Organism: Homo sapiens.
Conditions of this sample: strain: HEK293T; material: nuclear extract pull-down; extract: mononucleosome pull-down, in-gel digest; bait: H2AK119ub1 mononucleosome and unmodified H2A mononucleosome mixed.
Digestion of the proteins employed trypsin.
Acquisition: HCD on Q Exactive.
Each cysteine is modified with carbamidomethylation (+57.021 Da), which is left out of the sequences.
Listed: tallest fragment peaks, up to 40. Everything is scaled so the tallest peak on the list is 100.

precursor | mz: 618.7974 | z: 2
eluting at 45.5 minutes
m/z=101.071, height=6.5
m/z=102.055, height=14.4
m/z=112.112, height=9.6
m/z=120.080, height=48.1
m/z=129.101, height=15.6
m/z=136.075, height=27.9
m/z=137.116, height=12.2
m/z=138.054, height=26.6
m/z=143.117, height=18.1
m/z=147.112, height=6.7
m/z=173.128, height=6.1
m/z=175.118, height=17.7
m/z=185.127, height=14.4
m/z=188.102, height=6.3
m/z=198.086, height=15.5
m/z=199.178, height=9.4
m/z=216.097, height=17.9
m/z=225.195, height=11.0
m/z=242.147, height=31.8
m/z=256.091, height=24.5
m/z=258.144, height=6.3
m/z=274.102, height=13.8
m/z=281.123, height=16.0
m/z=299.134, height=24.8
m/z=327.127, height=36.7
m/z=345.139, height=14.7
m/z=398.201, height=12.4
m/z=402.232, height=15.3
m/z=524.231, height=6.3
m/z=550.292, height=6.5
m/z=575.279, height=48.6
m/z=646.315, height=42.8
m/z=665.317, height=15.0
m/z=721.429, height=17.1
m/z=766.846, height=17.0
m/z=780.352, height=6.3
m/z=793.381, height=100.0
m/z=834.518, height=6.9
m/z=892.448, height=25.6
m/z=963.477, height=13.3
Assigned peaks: y1 +R[+10.0083] 185.127, y2 +G 242.147, y5 +GFE 575.279, y6 +A 646.315, y7 +F 793.381, y8 +V 892.448, y9 +A 963.477, b3 +EGS 274.102, b4 +A 345.139, b3-H2O 256.091, b4-H2O 327.127, a1 102.055, int GSA-H2O 198.086, int GSA 216.097, int SAV 258.144, immonium F 120.080
Ranking:
1. EGSAVFAGFEGR[+10.0083] 99%
Modifications: a heavy SILAC label on R12
Formula: C48[13C]6H79N11[15N]4O18
Monoisotopic mass: 1235.5810 Da
Share of listed intensity explained: 60%
Backbone bonds with an ion: 7 of 11
Protein's organism: Homo sapiens
Stretches of unproven order: E1-S3, G8-E10